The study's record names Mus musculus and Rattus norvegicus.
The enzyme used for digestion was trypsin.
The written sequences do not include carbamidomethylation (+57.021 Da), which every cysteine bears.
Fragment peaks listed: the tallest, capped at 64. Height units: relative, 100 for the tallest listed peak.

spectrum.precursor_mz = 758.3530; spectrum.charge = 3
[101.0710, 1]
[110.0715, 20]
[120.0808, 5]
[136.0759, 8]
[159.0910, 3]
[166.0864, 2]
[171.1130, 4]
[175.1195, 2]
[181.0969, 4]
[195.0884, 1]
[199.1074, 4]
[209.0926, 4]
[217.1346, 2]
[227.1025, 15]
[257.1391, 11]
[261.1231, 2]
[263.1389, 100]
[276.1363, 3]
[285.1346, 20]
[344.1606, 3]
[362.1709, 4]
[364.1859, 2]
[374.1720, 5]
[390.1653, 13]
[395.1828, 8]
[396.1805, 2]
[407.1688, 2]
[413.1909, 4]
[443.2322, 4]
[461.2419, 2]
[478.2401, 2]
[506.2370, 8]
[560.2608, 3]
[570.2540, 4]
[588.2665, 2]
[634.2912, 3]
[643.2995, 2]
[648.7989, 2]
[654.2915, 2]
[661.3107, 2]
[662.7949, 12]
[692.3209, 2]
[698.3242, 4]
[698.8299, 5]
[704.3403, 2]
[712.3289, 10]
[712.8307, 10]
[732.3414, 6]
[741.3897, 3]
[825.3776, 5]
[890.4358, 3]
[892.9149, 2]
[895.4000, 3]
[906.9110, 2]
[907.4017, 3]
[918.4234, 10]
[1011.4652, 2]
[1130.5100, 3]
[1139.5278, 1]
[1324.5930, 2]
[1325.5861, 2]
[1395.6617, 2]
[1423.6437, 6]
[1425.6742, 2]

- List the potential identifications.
  #1 HFQFTAWPDHGVPEYPTPF [99%]

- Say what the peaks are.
  263.1389 (y2) | 285.1346 (b2) | 110.0715 (imm H) | 227.1025 (PE internal) | 390.1653 (PEY internal) | 662.7949 (b11^2) | 257.1391 (a2) | 712.8307 (b12^2 iso1) | 712.3289 (b12^2) | 918.4234 (b7) | 395.1828 (b3-H2O) | 506.2370 (FTAW internal) | 136.0759 (imm Y) | 732.3414 (b6) | 1423.6437 (b12) | 825.3776 (b14^2) | 120.0808 (imm F) | 199.1074 (PT internal) | 181.0969 (PT-H2O internal) | 362.1709 (YPT internal) | 209.0926 (PE-H2O internal) | 171.1130 (PT-CO internal) | 413.1909 (b3) | 443.2322 (y4-H2O) | 344.1606 (YPT-H2O internal) | 159.0910 (imm W) | 560.2608 (b4) | 890.4358 (a7) | 276.1363 (FQ internal) | 634.2912 (b10^2) | 1130.5100 (b9) | 1395.6617 (a12) | 407.1688 (PDHG internal) | 906.9110 (b15^2) | 364.1859 (y3) | 661.3107 (b5) | 588.2665 (PEYPT internal) | 461.2419 (y4) | 1325.5861 (b11 iso1) | 261.1231 (YP internal) | 166.0864 (y1) | 643.2995 (b5-H2O) | 1324.5930 (b11) | 101.0710 (imm Q) | 195.0884 (HG internal)

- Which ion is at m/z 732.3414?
  m/z 732.3414: b6, the first 6 residues (HFQFTA), charge 1+.

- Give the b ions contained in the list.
  b2, b3, b4, b5, b6, b7, b9, b10, b11, b12, b14 and b15.